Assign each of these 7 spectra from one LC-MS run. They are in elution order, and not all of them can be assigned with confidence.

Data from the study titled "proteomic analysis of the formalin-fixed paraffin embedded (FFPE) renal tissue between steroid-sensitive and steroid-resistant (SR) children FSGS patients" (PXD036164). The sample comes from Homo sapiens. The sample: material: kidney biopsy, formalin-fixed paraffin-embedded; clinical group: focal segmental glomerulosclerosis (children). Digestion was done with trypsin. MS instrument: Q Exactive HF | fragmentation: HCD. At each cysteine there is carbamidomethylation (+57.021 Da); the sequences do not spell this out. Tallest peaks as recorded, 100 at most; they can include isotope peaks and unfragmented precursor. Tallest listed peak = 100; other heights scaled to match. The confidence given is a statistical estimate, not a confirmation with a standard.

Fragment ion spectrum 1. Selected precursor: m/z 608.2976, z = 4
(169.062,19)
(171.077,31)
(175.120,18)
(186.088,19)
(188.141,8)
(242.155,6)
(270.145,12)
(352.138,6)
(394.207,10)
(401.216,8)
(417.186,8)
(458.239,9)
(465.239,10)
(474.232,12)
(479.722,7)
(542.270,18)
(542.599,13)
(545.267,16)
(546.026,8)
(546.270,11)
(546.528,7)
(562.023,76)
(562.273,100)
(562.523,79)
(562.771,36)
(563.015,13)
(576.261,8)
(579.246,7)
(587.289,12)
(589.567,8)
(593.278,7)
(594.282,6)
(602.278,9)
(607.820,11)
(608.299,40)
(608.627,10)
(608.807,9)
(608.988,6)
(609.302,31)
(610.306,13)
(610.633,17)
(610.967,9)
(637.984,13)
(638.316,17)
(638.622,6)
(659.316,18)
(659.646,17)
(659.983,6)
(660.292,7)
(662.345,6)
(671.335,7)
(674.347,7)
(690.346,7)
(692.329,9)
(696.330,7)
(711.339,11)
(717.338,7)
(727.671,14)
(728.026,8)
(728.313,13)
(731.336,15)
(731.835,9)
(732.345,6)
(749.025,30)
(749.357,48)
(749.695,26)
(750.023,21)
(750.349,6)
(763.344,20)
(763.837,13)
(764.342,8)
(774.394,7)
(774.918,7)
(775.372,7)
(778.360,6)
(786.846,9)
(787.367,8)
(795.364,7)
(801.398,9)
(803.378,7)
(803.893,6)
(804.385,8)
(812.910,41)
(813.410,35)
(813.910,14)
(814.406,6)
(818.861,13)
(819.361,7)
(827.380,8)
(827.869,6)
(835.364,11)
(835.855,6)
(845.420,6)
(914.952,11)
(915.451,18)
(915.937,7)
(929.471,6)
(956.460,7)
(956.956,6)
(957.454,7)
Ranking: no confident match

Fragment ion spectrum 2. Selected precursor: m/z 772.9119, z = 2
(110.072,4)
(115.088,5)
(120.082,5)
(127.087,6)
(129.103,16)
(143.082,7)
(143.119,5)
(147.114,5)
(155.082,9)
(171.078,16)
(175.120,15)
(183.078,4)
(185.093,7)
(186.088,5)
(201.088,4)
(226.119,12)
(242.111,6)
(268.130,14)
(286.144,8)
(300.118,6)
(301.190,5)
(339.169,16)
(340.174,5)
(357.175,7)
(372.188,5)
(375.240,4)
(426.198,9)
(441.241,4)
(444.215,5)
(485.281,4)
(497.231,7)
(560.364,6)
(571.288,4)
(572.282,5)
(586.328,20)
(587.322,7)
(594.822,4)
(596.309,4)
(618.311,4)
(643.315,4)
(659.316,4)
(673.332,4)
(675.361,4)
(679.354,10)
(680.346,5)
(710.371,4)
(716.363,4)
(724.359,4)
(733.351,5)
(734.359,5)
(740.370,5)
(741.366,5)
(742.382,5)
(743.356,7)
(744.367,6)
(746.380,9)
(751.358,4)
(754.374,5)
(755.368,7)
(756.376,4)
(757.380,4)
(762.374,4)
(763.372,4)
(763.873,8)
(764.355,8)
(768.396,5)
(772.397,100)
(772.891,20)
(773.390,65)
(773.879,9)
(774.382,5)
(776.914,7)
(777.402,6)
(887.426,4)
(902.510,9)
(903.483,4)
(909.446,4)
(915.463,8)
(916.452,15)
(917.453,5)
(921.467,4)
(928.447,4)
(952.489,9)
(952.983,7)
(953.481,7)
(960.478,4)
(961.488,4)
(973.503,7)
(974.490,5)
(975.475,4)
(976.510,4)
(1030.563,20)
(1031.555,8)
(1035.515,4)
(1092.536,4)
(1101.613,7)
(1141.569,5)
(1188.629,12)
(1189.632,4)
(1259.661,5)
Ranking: unidentified

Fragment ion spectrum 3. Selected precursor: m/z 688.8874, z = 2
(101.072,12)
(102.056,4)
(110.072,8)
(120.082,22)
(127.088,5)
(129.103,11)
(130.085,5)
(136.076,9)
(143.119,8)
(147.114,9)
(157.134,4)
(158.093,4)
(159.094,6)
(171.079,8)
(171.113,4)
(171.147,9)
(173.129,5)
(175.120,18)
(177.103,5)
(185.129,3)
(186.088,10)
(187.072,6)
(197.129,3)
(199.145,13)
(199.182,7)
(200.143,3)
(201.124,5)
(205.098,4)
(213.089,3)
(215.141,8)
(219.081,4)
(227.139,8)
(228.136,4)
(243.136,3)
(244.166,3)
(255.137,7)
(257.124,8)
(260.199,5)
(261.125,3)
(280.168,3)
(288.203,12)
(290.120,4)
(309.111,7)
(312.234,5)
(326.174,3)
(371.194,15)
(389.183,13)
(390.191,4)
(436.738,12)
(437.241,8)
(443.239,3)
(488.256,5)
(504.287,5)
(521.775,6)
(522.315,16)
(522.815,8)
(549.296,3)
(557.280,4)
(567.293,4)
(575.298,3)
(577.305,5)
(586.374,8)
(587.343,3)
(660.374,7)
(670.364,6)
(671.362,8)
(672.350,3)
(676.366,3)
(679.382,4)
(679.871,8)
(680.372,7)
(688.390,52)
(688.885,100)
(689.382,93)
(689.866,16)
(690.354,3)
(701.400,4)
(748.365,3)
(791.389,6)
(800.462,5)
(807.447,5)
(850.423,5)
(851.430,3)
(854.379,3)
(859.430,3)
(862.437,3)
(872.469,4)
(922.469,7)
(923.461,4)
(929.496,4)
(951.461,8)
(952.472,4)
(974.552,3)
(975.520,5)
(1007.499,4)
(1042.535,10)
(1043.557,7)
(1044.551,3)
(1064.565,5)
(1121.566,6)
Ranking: {"GFESK[+28.0313]VDAILNR": 0.85, "anything else": 0.15}
Chemical formula: C61H101N17O19; Monoisotopic mass: 1375.7460 Da; Share of listed intensity explained: 40%; Bond coverage: 9 of 11; Protein match: Collagen alpha-3(VI) chain (COL6A3, P12111)
Ion assignments: 688.885 -> precursor²⁺, 689.382 -> precursor²⁺+i, 120.082 -> Imm-F, 175.120 -> y1, 522.315 -> y9²⁺, 586.374 -> y5, 522.815 -> y9²⁺+i, 679.871 -> precursor-H2O²⁺, 660.374 -> y11²⁺, 680.372 -> precursor-H2O²⁺+i, 791.389 -> b7, 800.462 -> y7, 577.305 -> b5, 177.103 -> a2, 975.520 -> b9, 488.256 -> b9²⁺, 102.056 -> Imm-E, 701.400 -> y6, 158.093 -> y1-NH3, 205.098 -> b2, 862.437 -> b8, 676.366 -> b6

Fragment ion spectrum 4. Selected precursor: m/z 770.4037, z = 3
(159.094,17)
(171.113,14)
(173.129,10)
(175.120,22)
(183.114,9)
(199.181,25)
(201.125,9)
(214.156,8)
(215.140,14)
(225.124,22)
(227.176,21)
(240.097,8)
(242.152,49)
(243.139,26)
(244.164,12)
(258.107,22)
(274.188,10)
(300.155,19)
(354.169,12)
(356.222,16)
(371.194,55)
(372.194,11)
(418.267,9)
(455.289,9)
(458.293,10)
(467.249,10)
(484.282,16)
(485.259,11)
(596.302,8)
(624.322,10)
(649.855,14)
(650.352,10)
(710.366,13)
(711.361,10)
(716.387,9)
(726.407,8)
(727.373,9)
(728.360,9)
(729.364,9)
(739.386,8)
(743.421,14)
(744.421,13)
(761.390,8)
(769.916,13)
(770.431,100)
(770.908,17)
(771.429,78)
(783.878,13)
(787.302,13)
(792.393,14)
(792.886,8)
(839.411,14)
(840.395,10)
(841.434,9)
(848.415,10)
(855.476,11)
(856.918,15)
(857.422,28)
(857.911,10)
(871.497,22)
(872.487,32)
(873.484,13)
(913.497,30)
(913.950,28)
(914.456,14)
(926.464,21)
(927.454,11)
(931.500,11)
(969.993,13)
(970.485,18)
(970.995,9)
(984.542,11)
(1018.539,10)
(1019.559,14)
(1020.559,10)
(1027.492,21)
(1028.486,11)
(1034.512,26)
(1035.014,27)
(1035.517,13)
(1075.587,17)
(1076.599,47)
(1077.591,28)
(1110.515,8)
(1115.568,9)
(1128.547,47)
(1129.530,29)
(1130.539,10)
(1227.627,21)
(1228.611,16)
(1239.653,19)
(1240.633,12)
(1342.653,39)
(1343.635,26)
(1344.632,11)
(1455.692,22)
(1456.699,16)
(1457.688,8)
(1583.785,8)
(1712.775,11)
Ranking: {"IQEIIEQLDVTTSEYEK[+14.0157]EK": 0.60, "IQEIIEQLDVTTSEYEKE[+14.0157]K": 0.20, "IQEIIEQLDVTTSEYEKEK[+14.0157]": 0.05}
The site of the modification is ambiguous.
Protein match: 60 kDa heat shock protein, mitochondrial (HSPD1, P10809)
Ion assignments for the first candidate: 371.194 -> b3, 242.152 -> b2, 1128.547 -> y9, 1342.653 -> y11, 857.422 -> y14²⁺+i, 1035.014 -> y17²⁺+i, 1034.512 -> y17²⁺, 225.124 -> b2-NH3, 1227.627 -> y10, 926.464 -> y7, 1027.492 -> y8, 484.282 -> b4, 856.918 -> y14²⁺, 839.411 -> y6, 792.393 -> y13²⁺, 1035.517 -> y17²⁺+2i, 969.993 -> y16²⁺, 710.366 -> y5, 783.878 -> y13-NH3²⁺, 354.169 -> b3-NH3, 485.259 -> int. EIIE, 1028.486 -> y8+i, 372.194 -> b3+i, 467.249 -> b4-NH3, 848.415 -> y14-NH3²⁺, 728.360 -> y12²⁺, 418.267 -> y3, 201.125 -> y3-NH3²⁺, 1583.785 -> y13, 726.407 -> b6, 214.156 -> a2, 1110.515 -> y9-H2O

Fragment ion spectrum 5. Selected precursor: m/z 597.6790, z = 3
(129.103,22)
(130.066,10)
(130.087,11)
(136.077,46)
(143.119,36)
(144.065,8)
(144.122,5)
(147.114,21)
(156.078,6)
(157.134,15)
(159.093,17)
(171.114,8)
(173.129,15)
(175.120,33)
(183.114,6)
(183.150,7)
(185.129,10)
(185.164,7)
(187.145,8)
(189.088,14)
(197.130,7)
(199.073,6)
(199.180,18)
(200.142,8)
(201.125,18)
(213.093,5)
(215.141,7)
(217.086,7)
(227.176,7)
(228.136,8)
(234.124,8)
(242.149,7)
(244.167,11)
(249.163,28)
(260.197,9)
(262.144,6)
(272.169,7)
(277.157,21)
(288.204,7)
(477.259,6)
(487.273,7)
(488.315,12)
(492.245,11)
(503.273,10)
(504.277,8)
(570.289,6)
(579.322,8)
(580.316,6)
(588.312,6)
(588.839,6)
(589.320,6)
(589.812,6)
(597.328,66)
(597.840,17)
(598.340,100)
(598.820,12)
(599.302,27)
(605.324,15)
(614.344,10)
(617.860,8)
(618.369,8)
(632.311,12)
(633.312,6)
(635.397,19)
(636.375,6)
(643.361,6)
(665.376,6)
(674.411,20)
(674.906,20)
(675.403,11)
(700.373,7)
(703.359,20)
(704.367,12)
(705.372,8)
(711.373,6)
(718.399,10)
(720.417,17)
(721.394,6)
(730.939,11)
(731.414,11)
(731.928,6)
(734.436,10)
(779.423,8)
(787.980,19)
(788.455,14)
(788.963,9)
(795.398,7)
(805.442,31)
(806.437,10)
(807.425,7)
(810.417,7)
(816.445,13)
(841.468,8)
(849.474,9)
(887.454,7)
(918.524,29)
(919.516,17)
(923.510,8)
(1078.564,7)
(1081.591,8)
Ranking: {"DTNLIK[+28.0313]TQDVFTVIR": 0.85, "anything else": 0.15}
Chemical formula: C80H135N21O25; Monoisotopic mass: 1789.9938 Da; Share of listed intensity explained: 13%; Bond coverage: 9 of 14; Protein match: Glutamyl aminopeptidase (ENPEP, Q07075)
Ion assignments: 175.120 -> y1, 674.411 -> y11²⁺, 635.397 -> y5, 787.980 -> y13²⁺, 189.088 -> a2, 488.315 -> y4, 730.939 -> y12²⁺, 849.474 -> y7, 617.860 -> y10²⁺, 288.204 -> y2, 217.086 -> b2, 199.073 -> b2-H2O

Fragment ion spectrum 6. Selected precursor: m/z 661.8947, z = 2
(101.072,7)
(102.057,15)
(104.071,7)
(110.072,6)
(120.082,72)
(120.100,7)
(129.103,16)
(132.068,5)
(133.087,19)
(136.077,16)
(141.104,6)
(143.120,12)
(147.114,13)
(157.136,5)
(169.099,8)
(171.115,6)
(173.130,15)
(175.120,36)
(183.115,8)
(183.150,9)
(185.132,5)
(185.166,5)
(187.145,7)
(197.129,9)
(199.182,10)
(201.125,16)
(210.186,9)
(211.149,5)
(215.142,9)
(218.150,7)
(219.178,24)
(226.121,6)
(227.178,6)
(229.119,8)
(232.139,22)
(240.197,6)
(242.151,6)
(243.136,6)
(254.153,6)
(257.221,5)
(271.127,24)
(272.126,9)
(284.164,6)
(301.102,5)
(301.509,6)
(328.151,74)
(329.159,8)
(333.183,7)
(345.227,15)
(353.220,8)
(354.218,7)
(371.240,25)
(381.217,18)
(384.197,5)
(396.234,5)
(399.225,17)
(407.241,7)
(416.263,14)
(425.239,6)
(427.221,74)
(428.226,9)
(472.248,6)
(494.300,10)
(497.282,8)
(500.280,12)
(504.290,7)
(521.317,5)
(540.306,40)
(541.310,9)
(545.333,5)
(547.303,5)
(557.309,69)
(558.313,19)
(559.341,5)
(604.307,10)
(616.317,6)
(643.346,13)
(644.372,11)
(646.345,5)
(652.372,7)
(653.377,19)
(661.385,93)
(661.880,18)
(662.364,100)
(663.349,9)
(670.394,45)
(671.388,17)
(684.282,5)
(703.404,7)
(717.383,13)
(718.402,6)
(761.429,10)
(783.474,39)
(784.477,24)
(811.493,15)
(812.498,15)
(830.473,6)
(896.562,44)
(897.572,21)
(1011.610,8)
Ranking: {"[+27.9949]-IEGVLLLGEPVR": 0.90}
Chemical formula: C60H103N15O18; Monoisotopic mass: 1321.7606 Da; Share of listed intensity explained: 40%; Bond coverage: 9 of 11; Protein match: Haloacid dehalogenase-like hydrolase domain-containing 5 (HDHD5, Q9BXW7)
Ion assignments: 328.151 -> b3, 427.221 -> b4, 557.309 -> y5, 670.394 -> y6, 896.562 -> y8, 540.306 -> b5, 783.474 -> y7, 175.120 -> y1, 371.240 -> y3, 784.477 -> y7+i, 271.127 -> b2, 897.572 -> y8+i, 653.377 -> b6, 558.313 -> y5+i, 399.225 -> a4, 102.057 -> Imm-E, 500.280 -> y4, 541.310 -> b5+i, 428.226 -> b4+i, 652.372 -> y6-H2O, 354.218 -> y3-NH3, 243.136 -> a2

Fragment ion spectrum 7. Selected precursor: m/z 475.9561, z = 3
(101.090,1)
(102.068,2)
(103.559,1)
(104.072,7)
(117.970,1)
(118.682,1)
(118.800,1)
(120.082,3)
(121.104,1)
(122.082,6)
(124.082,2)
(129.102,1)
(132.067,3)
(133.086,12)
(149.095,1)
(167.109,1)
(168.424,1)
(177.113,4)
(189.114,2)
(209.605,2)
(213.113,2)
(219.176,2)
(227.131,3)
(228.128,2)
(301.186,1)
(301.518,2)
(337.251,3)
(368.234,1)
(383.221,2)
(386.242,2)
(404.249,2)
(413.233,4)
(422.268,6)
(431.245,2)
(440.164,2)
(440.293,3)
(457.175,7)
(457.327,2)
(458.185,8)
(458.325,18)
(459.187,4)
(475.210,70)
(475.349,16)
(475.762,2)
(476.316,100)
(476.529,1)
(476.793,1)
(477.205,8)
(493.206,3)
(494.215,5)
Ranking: no confident match